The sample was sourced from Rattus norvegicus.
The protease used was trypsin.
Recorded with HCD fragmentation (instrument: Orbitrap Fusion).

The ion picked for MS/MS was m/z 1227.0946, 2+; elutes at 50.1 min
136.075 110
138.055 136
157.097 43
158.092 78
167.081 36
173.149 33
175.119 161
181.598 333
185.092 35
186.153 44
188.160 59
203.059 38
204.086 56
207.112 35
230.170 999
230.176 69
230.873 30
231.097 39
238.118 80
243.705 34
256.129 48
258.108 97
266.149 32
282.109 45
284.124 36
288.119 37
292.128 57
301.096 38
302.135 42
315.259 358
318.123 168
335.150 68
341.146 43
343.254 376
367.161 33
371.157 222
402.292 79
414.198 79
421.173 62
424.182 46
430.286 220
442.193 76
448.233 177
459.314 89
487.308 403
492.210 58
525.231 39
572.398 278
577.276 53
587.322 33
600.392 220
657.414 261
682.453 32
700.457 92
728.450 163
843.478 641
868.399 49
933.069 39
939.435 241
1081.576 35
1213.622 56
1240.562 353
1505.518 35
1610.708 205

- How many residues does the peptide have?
  It contains 21 residues.

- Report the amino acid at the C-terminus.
  Arginine (R)

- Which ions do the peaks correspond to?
  175.119 y1, 335.150 y2, 448.233 y3, 577.276 y4, 868.399 y6, 939.435 y7, 1240.562 y10, 1610.708 y14, 343.254 b1, 430.286 b2, 487.308 b3, 600.392 b4, 657.414 b5, 728.450 b6, 843.478 b7, 1213.622 b11, 158.092 y1-NH3, 318.123 y2-NH3, 315.259 a1, 402.292 a2, 459.314 a3, 572.398 a4, 700.457 a6, 157.097 PS-CO internal, 167.081 PS-H2O internal, 185.092 PS internal, 231.097 TE internal, 238.118 PSA-H2O internal, 256.129 PSA internal, 258.108 QE internal, 284.124 ADP internal, 288.119 DAT internal, 292.128 YQ internal, 302.135 ATE internal, 341.146 GADP internal, 371.157 ADPS internal, 421.173 YQE internal, 442.193 PSADA internal, 492.210 EAYQ internal, 136.075 imm Y, 230.170 intact tag

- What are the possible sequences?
  (+229.16)-LSGLGADPSADATEAYQELC(+57.02)R
P(correct): 0.99